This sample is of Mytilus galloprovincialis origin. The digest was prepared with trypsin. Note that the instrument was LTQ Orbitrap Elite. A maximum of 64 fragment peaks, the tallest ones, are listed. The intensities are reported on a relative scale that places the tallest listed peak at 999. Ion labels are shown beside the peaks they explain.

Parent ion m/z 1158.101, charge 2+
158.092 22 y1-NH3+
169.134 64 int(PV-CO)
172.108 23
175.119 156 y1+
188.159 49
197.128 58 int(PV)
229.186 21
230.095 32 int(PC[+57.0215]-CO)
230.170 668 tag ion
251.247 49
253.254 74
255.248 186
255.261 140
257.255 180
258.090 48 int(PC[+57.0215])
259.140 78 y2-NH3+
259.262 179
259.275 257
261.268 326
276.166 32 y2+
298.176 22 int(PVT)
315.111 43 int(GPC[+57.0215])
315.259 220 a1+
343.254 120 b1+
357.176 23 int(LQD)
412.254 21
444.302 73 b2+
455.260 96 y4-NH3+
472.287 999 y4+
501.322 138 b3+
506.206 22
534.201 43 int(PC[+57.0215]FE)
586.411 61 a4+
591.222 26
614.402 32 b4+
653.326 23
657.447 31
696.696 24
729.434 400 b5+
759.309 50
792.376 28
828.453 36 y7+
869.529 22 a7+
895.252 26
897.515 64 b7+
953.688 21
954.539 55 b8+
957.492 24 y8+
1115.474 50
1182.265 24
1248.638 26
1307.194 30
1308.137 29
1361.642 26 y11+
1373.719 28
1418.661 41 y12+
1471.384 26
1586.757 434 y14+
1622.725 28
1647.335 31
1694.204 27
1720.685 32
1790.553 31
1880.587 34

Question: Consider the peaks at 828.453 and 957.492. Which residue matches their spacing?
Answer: A residue mass of 129.043, that of glutamate (E), matches the observed gap of 129.039.

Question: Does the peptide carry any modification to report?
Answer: Yes. On the peptide: a TMT 6/10/11-plex tag on the N-terminus and carbamidomethylation on C10.

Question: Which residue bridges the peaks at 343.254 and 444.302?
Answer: Between the peaks lies a gap of 101.048, matching threonine (T), for which the residue mass is 101.048.

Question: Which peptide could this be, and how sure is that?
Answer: [+229.1629]-ITGLDPAGPC[+57.0215]FELQDPVTR
Conf.: 0.99

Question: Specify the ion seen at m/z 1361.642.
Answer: m/z 1361.642 is y11+: the last 11 residues (PCFELQDPVTR), charge 1+.